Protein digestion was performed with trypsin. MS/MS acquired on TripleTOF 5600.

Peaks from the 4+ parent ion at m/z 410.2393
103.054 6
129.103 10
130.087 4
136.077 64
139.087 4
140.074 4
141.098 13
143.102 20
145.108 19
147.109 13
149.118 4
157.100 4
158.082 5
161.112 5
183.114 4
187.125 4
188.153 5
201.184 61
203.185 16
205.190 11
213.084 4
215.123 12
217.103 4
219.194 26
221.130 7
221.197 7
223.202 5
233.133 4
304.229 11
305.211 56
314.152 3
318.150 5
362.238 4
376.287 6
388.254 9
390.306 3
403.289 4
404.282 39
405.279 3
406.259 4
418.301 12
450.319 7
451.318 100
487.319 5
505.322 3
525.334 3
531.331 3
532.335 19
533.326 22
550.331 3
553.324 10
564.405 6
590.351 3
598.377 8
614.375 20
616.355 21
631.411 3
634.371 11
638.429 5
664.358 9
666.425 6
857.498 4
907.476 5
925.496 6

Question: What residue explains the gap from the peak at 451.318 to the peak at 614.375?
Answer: Spacing 163.057 -> tyrosine (Y), residue mass 163.063.

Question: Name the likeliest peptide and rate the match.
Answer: (itraq8)-VETFSGVYK(itraq8) [0.90]; alternatively (itraq8)-VTEGSFVYK(itraq8) [0.05]
Different peptides fit this precursor.

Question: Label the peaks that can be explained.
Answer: imm(Y) at 136.077; cleaved tag at 305.211; a1 at 376.287; b1 at 404.282; y1 at 451.318; a2 at 505.322; b2 at 533.326; y7++ at 553.324; y2 at 614.375; b3-H2O at 616.355; b3 at 634.371; y5 at 857.498; b6-H2O at 907.476; b6 at 925.496

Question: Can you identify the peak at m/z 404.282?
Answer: At m/z 404.282: b1, corresponding to the first residue (V), charge 1+.

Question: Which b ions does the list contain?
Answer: b1, b2, b3 and b6.